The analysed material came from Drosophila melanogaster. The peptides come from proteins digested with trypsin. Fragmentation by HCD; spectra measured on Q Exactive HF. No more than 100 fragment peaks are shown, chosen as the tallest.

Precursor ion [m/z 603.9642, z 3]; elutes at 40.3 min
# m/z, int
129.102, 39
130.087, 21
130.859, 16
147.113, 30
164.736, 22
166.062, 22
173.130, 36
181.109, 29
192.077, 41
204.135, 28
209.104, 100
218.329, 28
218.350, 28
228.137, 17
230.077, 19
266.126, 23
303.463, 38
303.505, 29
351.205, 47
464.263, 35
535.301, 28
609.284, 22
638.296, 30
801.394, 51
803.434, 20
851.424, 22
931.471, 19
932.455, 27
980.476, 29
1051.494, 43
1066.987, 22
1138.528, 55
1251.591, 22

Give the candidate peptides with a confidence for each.
AHGIGVHSAEEIEEFGK
Assignment confidence: confident, 99%
Other possibilities: none close

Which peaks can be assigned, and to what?
y1-H2O 129.102 | y1-NH3 130.087 | y1 147.113 | a2 181.109 | y2 204.135 | b2 209.104 | int. GIG 228.137 | b3 266.126 | y3 351.205 | b6 535.301 | y5 609.284 | y11++ 638.296 | y15++ 801.394 | y7 851.424 | y9 1051.494 | y10 1138.528